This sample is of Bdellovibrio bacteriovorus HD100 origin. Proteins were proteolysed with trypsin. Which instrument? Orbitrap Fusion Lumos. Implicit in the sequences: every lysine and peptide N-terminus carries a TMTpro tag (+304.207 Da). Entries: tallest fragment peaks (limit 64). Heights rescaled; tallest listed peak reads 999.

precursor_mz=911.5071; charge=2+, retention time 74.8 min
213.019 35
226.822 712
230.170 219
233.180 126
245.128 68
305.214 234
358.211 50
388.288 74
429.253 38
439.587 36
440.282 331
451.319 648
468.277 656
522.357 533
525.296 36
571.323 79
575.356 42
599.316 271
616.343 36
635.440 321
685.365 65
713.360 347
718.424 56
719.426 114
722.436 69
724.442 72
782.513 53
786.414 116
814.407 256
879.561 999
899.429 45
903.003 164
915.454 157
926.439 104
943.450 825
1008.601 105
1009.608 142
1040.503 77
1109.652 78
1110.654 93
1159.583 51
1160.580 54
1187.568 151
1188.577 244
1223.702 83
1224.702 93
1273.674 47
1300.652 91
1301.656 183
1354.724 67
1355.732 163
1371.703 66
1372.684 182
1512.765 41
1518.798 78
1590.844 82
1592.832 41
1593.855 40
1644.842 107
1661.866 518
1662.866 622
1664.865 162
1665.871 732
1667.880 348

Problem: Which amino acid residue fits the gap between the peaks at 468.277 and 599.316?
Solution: Gap 131.039: methionine (M), residue mass 131.040.

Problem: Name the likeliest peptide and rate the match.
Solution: YMNTEPFLAK
How sure: 99%

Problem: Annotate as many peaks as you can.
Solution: y1 +K 451.32 | y2 +A 522.36 | y3 +L 635.44 | y4 +F 782.51 | y5 +P 879.56 | y5++ 440.28 | y6 +E 1008.60 | y7 +T 1109.65 | y8 +N 1223.70 | y9 +M 1354.72 | b1 +Y 468.28 | b2 +M 599.32 | b3 +N 713.36 | b4 +T 814.41 | b5 +E 943.45 | b6 +P 1040.50 | b7 +F 1187.57 | b8 +L 1300.65 | b9 +A 1371.70 | a2 571.32 | a3 685.37 | a4 786.41 | a5 915.45 | a7 1159.58 | PF internal 245.13 | PFL internal 358.21 | whole tag 305.21 | y7 M+1 1110.65 | a7 M+1 1160.58 | y8 M+1 1224.70